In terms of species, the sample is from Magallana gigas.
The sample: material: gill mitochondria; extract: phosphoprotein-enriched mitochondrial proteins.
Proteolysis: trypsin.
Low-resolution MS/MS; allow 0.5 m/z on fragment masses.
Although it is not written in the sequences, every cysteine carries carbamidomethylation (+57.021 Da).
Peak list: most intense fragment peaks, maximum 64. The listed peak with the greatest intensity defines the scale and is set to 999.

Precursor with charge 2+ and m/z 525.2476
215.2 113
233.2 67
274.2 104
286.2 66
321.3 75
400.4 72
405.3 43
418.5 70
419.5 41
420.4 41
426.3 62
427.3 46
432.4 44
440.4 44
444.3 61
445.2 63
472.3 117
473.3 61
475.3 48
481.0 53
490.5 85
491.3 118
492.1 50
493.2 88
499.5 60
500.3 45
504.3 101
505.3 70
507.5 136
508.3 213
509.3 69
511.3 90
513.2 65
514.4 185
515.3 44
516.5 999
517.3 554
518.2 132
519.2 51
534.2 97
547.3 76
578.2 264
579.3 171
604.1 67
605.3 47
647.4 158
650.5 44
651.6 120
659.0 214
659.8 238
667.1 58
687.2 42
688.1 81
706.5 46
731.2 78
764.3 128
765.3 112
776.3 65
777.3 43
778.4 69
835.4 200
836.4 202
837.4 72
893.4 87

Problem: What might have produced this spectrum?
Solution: VDAWSDTQK
Certainty: very strong, 99%
Also possible: none found

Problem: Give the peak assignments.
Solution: 516.5 [p-H2O++] | 578.2 [y5] | 835.4 [y7] | 764.3 [y6] | 491.3 [y4] | 472.3 [b4] | 215.2 [b2] | 286.2 [b3] | 444.3 [a4]

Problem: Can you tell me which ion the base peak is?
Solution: You are looking at p-H2O++ at m/z 516.5, which corresponds to the whole peptide after loss of water.

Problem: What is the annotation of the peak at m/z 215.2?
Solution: Identity of m/z 215.2: b2 - the first 2 residues (VD), charge 1+.

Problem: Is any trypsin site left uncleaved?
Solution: No.

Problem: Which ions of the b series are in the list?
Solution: b2, b3 and b4.